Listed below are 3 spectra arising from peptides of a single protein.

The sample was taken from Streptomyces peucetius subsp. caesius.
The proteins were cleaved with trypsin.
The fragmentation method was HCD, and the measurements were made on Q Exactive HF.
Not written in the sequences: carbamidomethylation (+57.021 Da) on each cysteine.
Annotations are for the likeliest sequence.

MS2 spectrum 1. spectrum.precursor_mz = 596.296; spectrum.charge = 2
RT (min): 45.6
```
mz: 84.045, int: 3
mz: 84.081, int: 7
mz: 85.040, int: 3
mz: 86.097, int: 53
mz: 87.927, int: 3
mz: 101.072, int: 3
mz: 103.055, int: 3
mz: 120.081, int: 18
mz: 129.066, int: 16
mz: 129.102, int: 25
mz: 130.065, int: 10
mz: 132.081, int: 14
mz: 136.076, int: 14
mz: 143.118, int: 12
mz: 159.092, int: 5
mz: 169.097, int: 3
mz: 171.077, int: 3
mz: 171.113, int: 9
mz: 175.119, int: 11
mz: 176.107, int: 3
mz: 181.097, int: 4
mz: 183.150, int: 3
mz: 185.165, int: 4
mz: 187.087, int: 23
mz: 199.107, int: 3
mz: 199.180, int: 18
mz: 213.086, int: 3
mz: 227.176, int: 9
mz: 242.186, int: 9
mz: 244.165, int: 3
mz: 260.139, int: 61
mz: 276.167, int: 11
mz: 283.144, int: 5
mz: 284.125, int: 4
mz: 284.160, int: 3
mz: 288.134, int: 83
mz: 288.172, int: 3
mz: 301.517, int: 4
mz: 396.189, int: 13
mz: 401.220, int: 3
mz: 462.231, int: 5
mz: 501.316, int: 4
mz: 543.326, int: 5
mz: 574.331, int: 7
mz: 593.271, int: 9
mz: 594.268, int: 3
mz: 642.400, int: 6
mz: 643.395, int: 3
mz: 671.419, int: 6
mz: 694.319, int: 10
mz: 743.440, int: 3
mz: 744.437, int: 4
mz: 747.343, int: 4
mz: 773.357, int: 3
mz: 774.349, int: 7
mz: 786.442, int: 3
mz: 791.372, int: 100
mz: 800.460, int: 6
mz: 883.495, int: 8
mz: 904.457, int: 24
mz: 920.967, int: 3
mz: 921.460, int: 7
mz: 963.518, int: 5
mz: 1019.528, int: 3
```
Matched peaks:
  175.119 y1
  276.167 y2
  462.231 y4
  593.271 y5
  694.319 y6
  791.372 y7
  396.189 y7^2
  904.457 y8
  288.134 b2
  401.220 b3
  773.357 y7-H2O
  774.349 y7-NH3
  260.139 a2
  171.113 internal PT-CO
  181.097 internal PT-H2O
  199.107 internal PT
  84.045 E-H2O immonium
  86.097 L/I immonium
  159.092 W immonium
Best match: TWLPTMGETR 99%

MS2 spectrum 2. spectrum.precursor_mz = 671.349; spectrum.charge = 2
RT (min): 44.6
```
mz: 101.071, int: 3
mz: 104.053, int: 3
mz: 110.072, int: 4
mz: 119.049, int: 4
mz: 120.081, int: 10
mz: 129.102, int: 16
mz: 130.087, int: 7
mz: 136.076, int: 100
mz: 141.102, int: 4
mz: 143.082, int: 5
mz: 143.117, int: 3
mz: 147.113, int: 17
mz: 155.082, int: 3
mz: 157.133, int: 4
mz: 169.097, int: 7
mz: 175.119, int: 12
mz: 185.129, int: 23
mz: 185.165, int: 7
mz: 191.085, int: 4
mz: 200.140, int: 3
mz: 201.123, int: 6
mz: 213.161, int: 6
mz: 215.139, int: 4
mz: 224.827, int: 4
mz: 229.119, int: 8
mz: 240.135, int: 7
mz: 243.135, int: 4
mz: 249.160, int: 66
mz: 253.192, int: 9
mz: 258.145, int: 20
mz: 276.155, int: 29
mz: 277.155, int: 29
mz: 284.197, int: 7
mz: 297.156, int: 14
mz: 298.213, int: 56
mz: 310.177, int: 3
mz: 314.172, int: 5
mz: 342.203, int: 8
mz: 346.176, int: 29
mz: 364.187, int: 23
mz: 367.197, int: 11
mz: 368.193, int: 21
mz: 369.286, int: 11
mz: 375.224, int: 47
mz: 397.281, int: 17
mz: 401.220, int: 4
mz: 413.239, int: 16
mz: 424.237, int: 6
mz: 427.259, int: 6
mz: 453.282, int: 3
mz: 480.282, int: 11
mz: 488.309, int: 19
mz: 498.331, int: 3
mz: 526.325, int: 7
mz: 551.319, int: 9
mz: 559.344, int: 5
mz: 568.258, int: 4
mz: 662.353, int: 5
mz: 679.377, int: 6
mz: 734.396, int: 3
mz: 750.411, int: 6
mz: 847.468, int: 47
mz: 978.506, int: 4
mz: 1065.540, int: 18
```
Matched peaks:
  147.113 y1
  310.177 y2
  367.197 y3
  480.282 y4
  551.319 y5
  679.377 y6
  750.411 y7
  847.468 y8
  424.237 y8^2
  978.506 y9
  1065.540 y10
  277.155 b2
  364.187 b3
  129.102 y1-H2O
  130.087 y1-NH3
  346.176 b3-H2O
  249.160 a2
  141.102 internal PA-CO
  157.133 internal AI-CO
  169.097 internal PA
  185.129 internal AI
  201.123 internal LS
  297.156 internal PAQ
  368.193 internal PAQA
  101.071 Q immonium
  104.053 M immonium
  136.076 Y immonium
Best match: YLSMPAQAIGYK 99%

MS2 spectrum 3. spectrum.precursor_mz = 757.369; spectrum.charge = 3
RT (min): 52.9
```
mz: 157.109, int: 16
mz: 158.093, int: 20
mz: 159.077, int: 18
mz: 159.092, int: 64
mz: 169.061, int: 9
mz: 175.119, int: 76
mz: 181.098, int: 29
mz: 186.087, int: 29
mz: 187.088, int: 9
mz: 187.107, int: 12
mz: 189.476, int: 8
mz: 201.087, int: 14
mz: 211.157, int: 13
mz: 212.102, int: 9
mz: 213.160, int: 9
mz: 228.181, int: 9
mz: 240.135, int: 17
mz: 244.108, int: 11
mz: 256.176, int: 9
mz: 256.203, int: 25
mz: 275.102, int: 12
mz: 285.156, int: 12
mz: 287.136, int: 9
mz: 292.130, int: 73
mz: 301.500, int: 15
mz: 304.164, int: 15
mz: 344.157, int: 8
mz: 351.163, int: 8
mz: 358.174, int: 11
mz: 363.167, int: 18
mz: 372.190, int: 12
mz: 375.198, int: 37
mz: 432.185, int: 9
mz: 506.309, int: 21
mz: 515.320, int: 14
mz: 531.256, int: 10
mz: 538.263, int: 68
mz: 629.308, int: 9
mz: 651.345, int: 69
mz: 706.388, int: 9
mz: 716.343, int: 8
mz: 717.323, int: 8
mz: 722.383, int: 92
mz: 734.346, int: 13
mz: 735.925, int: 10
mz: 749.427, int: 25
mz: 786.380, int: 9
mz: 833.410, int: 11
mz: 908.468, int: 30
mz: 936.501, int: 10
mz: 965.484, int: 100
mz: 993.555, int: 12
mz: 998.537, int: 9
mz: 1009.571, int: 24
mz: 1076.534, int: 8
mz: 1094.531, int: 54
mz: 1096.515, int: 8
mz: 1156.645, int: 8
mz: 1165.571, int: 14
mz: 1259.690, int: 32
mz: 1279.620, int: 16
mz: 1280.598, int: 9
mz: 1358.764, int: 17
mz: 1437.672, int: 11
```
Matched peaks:
  175.119 y1
  304.164 y2
  375.198 y3
  538.263 y4
  651.345 y5
  722.383 y6
  908.468 y7
  965.484 y8
  1094.531 y9
  1165.571 y10
  1279.620 y11
  1437.672 y13
  292.130 b2
  363.167 b3
  734.346 b7
  833.410 b8
  157.109 y1-H2O
  158.093 y1-NH3
  287.136 y2-NH3
  358.174 y3-NH3
  1076.534 y9-H2O
  275.102 b2-NH3
  432.185 b4-H2O
  531.256 b5-H2O
  716.343 b7-H2O
  717.323 b7-NH3
  159.077 internal AS
  186.087 internal GQ
  187.107 internal SV
  201.087 internal AE
  244.108 internal GW
  285.156 internal VGQ
  344.157 internal SANA
  372.190 internal SVGQ
  159.092 W immonium
  187.088 internal GQ isotope
Best match: YQASVGQVSANAEGWALYAER 99%

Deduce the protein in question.
DUF885 domain-containing protein (OGH68_04940, A0ABY6I1W2).

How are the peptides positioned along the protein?
TWLPTMGETR (360-369), YQASVGQVSANAEGWALYAER (404-424), YLSMPAQAIGYK (503-514).

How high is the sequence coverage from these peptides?
covered=43; length=562 residues; coverage=8%